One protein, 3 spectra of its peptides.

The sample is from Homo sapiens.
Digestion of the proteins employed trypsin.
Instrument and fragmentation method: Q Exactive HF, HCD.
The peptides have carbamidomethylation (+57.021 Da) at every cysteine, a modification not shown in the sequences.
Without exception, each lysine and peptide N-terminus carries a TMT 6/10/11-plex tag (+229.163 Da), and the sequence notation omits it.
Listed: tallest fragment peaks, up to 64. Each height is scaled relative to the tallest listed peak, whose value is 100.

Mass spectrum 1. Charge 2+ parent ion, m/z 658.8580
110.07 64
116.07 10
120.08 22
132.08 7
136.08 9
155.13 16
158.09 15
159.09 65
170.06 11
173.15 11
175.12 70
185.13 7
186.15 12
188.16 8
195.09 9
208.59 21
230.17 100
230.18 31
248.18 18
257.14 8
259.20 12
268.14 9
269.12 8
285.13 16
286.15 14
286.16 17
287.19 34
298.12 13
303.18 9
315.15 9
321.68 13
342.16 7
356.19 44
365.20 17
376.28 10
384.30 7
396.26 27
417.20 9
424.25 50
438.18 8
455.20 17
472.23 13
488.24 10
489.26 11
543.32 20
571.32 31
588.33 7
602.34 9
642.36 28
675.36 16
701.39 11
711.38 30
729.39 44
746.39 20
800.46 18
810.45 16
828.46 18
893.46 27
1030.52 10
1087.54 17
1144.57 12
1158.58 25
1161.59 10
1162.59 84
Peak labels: 175.12 (y1 +R) | 303.18 (y2 +Q) | 489.26 (y3 +W) | 588.33 (y4 +V) | 675.36 (y5 +S) | 746.39 (y6 +A) | 893.46 (y7 +F) | 1030.52 (y8 +H) | 287.19 (b1 +G) | 424.25 (b2 +H) | 571.32 (b3 +F) | 642.36 (b4 +A) | 321.68 (b4 2+) | 729.39 (b5 +S) | 365.20 (b5 2+) | 828.46 (b6 +V) | 158.09 (y1-NH3) | 286.15 (y2-NH3) | 472.23 (y3-NH3) | 711.38 (b5-H2O) | 356.19 (b5-H2O 2+) | 810.45 (b6-H2O) | 259.20 (a1) | 396.26 (a2) | 543.32 (a3) | 701.39 (a5) | 800.46 (a6) | 257.14 (HF-CO internal) | 285.13 (HF internal) | 315.15 (WQ internal) | 110.07 (immonium H) | 120.08 (immonium F) | 159.09 (immonium W) | 230.17 (cleaved tag)
Proposed peptide: GHFASVWQR (0.99)

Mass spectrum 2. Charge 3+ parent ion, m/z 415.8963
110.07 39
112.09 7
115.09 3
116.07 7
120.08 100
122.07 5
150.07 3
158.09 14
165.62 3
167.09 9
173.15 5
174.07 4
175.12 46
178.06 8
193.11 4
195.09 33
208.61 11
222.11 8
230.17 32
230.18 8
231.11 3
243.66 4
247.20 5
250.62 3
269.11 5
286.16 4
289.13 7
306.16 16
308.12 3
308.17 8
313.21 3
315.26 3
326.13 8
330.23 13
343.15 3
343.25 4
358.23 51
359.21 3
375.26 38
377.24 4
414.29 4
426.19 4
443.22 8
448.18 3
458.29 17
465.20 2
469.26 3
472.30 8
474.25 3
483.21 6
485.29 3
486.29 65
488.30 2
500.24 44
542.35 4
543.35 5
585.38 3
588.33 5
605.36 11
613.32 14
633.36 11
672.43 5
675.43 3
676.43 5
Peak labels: 175.12 (y1 +R) | 306.16 (y2 +M) | 443.22 (y3 +H) | 222.11 (y3 2+) | 500.24 (y4 +G) | 250.62 (y4 2+) | 613.32 (y5 +L) | 358.23 (b1 +Q) | 486.29 (b2 +Q) | 633.36 (b3 +F) | 158.09 (y1-NH3) | 289.13 (y2-NH3) | 426.19 (y3-NH3) | 483.21 (y4-NH3) | 469.26 (b2-NH3) | 330.23 (a1) | 458.29 (a2) | 605.36 (a3) | 167.09 (GH-CO internal) | 195.09 (GH internal) | 269.11 (HM internal) | 308.17 (LGH internal) | 326.13 (GHM internal) | 110.07 (immonium H) | 112.09 (immonium R-NH3) | 120.08 (immonium F) | 230.17 (cleaved tag)
Proposed peptide: QQFLGHMR (0.99)

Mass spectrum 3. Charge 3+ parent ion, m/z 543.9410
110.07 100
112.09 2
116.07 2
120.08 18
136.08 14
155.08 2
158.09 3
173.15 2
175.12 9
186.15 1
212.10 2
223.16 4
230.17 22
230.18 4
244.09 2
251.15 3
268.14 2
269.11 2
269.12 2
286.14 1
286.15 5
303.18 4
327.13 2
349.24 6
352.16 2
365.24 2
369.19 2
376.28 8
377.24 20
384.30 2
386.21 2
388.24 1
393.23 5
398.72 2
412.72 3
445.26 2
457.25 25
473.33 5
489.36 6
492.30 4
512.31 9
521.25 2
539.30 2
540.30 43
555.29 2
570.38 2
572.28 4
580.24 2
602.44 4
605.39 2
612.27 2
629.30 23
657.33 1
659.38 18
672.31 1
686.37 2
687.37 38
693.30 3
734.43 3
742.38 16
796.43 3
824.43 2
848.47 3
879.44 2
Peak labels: 175.12 (y1 +R) | 303.18 (y2 +Q) | 521.25 (y4 +AM(ox)) | 693.30 (y6 +GD) | 377.24 (b1 +F) | 540.30 (b2 +Y) | 687.37 (b3 +F) | 824.43 (b4 +H) | 412.72 (b4 2+) | 555.29 (b7 2+ +LGD) | 158.09 (y1-NH3) | 286.15 (y2-NH3) | 386.21 (y3-CH4SO) | 457.25 (y4-CH4SO) | 572.28 (y5-CH4SO) | 629.30 (y6-CH4SO) | 742.38 (y7-CH4SO) | 879.44 (y8-CH4SO) | 349.24 (a1) | 512.31 (a2) | 659.38 (a3) | 796.43 (a4) | 223.16 (HL-CO internal) | 244.09 (GDA internal) | 251.15 (HL internal) | 286.14 (LGD internal) | 110.07 (immonium H) | 112.09 (immonium R-NH3) | 120.08 (immonium F) | 136.08 (immonium Y) | 230.17 (cleaved tag)
Proposed peptide: FYFHLGDAM(ox)QR (0.99)

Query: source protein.
Aspartyl/asparaginyl beta-hydroxylase (ASPH, Q12797).

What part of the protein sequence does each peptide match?
QQFLGHMR (430-437), FYFHLGDAMQR (527-537), GHFASVWQR (554-562).

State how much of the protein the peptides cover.
Of 758 residues, they cover 28 (4%).